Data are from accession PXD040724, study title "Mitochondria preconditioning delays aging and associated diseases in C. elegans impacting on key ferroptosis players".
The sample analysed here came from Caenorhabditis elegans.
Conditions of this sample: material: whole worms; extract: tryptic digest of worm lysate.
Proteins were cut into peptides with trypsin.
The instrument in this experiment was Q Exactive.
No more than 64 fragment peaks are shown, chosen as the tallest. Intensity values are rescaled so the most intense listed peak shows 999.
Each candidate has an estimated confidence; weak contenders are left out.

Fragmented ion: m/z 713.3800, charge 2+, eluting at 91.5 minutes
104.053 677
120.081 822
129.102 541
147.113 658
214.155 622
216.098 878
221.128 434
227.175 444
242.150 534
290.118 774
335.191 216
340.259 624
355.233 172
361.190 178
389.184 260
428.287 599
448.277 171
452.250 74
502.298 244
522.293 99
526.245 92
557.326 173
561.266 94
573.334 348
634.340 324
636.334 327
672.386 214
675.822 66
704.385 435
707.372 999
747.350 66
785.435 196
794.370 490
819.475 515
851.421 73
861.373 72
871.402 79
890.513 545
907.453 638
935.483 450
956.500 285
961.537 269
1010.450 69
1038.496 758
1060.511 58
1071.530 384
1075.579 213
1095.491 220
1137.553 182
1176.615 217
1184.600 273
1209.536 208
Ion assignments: 147.113: y1, 428.287: y4, 557.326: y5, 785.435: y7, 956.500: y9, 1071.530: y10, 1184.600: y11, 242.150: b2, 355.233: b3, 129.102: y1-H2O, 452.250: b4-H2O, 851.421: b8-H2O, 214.155: a2, 704.385: prec-H2O++
Best hit: QLIDGNIDEPLAK (confident, 99%)
Modified residues: none | Formula: C62H104N16O22 | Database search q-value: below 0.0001 | Protein: Glutamate--cysteine ligase (gcs-1, Q20117) | Location: 362-374 | Taxon: Caenorhabditis elegans | Measured neutral mass: 1424.745 Da
Further peaks fit a co-eluting peptide: TGMVMLC(cam)GEITSK (2+), giving 290.118: b3, 335.191: y3, 389.184: b4, 448.277: y4, 634.340: y6, 794.370: y7, 907.453: y8, 1038.496: y9